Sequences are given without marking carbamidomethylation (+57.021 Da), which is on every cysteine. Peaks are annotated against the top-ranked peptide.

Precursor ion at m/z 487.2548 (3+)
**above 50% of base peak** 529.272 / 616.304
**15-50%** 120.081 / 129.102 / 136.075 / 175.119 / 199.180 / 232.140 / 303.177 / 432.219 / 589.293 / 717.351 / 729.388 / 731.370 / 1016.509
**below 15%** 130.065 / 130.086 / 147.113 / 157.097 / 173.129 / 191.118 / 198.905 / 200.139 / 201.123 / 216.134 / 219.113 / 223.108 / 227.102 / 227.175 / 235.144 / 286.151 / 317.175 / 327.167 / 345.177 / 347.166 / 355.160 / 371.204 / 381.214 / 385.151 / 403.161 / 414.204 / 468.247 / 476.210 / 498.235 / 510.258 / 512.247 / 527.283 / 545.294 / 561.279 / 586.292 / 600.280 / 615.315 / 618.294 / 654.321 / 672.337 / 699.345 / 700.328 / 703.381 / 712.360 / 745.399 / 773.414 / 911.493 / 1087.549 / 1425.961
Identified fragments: y1 at 175.119 | y2 at 303.177 | y3 at 432.219 | y4 at 529.272 | y5 at 616.304 | y6 at 729.388 | b2 at 216.134 | b3 at 345.177 | b6 at 731.370 | y2-NH3 at 286.151 | y4-NH3 at 512.247 | y6-NH3 at 712.360 | y8-H2O at 911.493 | b3-H2O at 327.167 | b5-H2O at 600.280 | a6 at 703.381 | internal SL-CO at 173.129 | internal LI-CO at 199.180 | internal SL at 201.123 | internal PE at 227.102 | internal LI at 227.175 | internal PEQ at 355.160 | internal EWS-H2O at 385.151 | internal EWS at 403.161
Best hit: SKEWSLISPEQR, probability 99%
Calculated mass: 1458.7467 Da
Intensity explained: 57%
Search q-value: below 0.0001
Measured neutral mass: 1458.743 Da
Residues whose order the peaks leave open: S1-K2, W4-L6

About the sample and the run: The sample analysed here came from Schistosoma mansoni. Conditions of this sample: material: esophageal fragment of adult worm; time: adult, 45 days after mouse infection. The protein sample was treated with trypsin for digestion. What were the spectra measured on? Q Exactive HF.